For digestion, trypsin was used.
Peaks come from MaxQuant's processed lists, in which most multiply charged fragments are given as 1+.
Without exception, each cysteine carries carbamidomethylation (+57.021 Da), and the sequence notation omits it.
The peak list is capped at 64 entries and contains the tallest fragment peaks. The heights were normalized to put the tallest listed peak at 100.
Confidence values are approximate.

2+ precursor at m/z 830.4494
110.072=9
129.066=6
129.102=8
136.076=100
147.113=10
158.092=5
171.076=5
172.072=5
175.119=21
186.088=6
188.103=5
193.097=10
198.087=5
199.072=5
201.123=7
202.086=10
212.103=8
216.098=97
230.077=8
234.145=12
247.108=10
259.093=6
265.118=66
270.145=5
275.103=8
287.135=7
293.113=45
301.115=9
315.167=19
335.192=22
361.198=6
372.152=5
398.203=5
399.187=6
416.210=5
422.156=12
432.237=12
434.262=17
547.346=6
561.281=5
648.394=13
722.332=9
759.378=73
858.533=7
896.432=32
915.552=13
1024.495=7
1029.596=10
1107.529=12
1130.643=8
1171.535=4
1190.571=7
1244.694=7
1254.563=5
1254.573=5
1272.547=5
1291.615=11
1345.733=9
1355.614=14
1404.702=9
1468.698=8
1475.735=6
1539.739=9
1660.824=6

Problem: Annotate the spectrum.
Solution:
- 147.113: y1
- 234.145: y2
- 335.192: y3
- 434.262: y4
- 547.346: y5
- 648.394: y6
- 858.533: y8
- 915.552: y9
- 1029.596: y10
- 1130.643: y11
- 1244.694: y12
- 1345.733: y13
- 216.098: b2
- 315.167: b3
- 416.210: b4
- 129.102: y1-18
- 198.087: b2-18
- 199.072: b2-17
- 398.203: b4-18
- 399.187: b4-17
- 188.103: a2

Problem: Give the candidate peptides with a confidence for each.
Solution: TNVTNTNGPITIVTSK - 0.99

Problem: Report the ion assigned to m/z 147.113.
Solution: The ion at m/z 147.113 is y1, corresponding to the last residue (K), charge 1+.

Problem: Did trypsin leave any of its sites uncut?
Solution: No missed cleavages.

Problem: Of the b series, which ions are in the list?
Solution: b2, b3 and b4.